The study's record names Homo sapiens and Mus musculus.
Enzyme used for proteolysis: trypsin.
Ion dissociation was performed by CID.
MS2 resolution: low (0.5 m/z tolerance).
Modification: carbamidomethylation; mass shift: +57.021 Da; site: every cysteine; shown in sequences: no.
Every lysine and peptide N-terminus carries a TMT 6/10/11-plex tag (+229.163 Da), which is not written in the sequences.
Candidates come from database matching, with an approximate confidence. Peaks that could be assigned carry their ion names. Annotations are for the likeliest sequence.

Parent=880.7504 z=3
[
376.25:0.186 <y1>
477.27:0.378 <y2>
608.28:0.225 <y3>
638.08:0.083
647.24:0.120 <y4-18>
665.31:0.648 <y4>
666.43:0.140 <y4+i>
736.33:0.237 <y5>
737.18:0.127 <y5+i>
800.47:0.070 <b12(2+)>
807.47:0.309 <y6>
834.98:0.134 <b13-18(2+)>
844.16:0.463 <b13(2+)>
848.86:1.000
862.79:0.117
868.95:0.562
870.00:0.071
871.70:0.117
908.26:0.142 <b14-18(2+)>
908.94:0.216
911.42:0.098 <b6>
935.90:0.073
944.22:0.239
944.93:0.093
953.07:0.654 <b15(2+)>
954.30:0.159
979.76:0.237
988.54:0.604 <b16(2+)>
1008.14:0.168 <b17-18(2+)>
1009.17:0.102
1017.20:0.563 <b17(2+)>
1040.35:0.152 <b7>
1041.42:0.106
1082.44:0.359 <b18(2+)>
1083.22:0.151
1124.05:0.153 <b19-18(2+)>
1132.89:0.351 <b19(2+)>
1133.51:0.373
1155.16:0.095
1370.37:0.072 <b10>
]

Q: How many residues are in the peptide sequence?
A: It has 20 residues.

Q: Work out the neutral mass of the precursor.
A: Result 2639.229 Da; calc: (m/z − 1.00728) × 3.

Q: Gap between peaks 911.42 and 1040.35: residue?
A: Subtraction gives 128.93, which matches the residue mass of glutamate (E) (129.04).

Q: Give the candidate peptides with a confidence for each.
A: SASYCLENSEDNSFAAGMTK
Chance of being right: 99%
Other contenders: n/a

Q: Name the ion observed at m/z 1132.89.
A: Identity of m/z 1132.89: b19(2+) - the first 19 residues (SASYCLENSEDNSFAAGMT), charge 2+.

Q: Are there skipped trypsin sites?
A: No site was missed.

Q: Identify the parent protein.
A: GRB2-associated and regulator of MAPK protein (Garem1, Q3UFT3, Mus musculus), residues 698 to 717.

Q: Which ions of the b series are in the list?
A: b6, b7, b10, b12, b13, b15, b16, b17, b18 and b19.